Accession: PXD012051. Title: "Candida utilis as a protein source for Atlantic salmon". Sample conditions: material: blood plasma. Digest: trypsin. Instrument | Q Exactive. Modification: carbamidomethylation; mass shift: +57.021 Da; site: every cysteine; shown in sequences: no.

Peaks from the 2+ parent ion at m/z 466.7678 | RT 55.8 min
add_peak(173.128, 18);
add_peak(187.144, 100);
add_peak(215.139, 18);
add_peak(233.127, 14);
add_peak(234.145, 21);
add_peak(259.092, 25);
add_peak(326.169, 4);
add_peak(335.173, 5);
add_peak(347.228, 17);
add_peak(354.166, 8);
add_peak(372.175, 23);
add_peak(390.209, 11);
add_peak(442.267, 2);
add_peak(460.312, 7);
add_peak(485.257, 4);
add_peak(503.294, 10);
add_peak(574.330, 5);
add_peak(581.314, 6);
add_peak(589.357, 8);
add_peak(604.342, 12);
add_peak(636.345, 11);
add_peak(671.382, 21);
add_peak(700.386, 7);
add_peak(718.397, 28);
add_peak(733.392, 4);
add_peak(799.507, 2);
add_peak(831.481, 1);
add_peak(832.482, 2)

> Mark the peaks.
a2	187.144
b2	215.139
y2	234.145
internal EE	259.092
b3-18	326.169
y3	347.228
internal LEE-18	354.166
internal LEE	372.175
y4	460.312
internal LEEI	485.257
y5	589.357
y6-18	700.386
y6	718.397
y7	831.481

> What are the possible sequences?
{"TLEEIISK": "confident, 99%"}

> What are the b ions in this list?
b2.